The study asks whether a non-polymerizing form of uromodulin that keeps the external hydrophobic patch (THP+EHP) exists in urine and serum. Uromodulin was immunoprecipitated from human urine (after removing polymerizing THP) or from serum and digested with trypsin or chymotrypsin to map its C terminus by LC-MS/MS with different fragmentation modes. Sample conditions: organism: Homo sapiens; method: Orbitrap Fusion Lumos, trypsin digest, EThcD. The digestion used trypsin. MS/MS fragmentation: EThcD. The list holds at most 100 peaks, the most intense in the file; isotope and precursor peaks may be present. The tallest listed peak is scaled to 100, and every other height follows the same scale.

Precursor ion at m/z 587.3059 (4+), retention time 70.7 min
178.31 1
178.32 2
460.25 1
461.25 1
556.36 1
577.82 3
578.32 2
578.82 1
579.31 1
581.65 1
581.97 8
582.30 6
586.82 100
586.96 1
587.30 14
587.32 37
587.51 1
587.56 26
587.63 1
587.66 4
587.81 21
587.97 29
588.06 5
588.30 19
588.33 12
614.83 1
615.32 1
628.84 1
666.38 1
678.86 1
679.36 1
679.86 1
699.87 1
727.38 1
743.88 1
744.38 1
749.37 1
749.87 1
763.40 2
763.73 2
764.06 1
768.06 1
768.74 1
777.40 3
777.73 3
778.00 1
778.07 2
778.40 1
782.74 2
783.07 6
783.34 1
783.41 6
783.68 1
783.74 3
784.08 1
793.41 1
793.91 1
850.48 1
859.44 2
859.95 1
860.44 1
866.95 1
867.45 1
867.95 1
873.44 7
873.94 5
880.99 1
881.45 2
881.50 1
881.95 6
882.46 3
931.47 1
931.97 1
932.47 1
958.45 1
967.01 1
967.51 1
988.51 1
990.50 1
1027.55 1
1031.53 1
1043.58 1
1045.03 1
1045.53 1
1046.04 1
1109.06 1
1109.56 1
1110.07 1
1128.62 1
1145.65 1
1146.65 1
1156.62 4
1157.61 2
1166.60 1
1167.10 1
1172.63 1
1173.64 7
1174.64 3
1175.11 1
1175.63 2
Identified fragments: 699.87 = y11^2+ | 615.32 = z5 | 990.50 = z8 | 749.37 = z12^2+ | 967.01 = z16^2+ | 1031.53 = z17^2+ | 850.48 = c8 | 628.84 = c11^2+ | 679.36 = c12^2+ | 743.88 = c13^2+ | 793.41 = c14^2+ | 866.95 = c15^2+ | 931.47 = c16^2+ | 1045.03 = c18^2+ | 1109.06 = c19^2+ | 988.51 = y8-H2O | 763.40 = z6+H | 782.74 = precursor^3+ | 679.86 = c12^2+ 13C | 744.38 = c13^2+ 13C | 749.87 = z12^2+ 13C | 783.07 = precursor^3+ 13C | 783.41 = precursor^3+ 13C2 | 783.74 = precursor^3+ 13C3 | 793.91 = c14^2+ 13C | 867.45 = c15^2+ 13C | 867.95 = c15^2+ 13C2 | 931.97 = c16^2+ 13C | 932.47 = c16^2+ 13C2 | 967.51 = z16^2+ 13C | 1045.53 = c18^2+ 13C | 1046.04 = c18^2+ 13C2 | 1109.56 = c19^2+ 13C | 1110.07 = c19^2+ 13C2
Plausible peptides:
  GPNEKPPLDYKTEVFELNQK, near certain, 99%
Elemental formula: C106H164N26O34; Calculated monoisotopic mass: 2345.1903 Da; Mass error: +1.8 ppm; Matched intensity: 12%; Cleavages seen: 12 of 19; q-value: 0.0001; Precursor neutral mass: 2345.194 Da; Stretches of unproven order: G1-N3, K5-L8, Y10-K11, L17-N18